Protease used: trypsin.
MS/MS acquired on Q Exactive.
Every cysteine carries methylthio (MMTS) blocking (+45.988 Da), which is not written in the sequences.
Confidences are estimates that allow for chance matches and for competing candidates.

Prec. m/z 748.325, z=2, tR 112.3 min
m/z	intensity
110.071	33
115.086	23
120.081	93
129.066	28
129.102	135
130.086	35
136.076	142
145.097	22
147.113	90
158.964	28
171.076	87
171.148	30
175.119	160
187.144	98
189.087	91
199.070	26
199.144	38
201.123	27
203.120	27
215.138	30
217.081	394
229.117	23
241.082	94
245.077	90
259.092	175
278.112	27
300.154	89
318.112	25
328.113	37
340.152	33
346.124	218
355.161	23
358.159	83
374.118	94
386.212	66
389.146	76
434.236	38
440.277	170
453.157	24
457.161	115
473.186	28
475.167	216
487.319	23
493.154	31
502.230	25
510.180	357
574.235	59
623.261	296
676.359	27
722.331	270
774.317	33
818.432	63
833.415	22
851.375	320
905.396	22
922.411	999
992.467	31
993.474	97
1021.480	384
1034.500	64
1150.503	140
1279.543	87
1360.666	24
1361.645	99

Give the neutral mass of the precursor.
1494.635 Da, from (m/z − 1.00728) × 2.

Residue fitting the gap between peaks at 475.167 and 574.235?
The gap equals 99.068 and corresponds to valine (V), which has a residue mass of 99.068.

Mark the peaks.
175.119 = y1, 453.157 = y3, 510.180 = y4, 623.261 = y5, 722.331 = y6, 851.375 = y7, 922.411 = y8, 1021.480 = y9, 217.081 = b2, 346.124 = b3, 475.167 = b4, 574.235 = b5, 774.317 = b7, 493.154 = y4-NH3, 199.070 = b2-H2O, 328.113 = b3-H2O, 457.161 = b4-H2O, 189.087 = a2, 201.123 = int EV-CO, 229.117 = int EV, 241.082 = int EE-H2O, 245.077 = int DE, 259.092 = int EE, 300.154 = int EVA, 340.152 = int EEV-H2O, 358.159 = int EEV, 374.118 = int DEE, 473.186 = int DEEV

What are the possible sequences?
  TDEEVAEVIGCER, probability 99%

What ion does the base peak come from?
The peak at m/z 922.411 is assigned to y8, which represents the last 8 residues (AEVIGCER), charge 1+.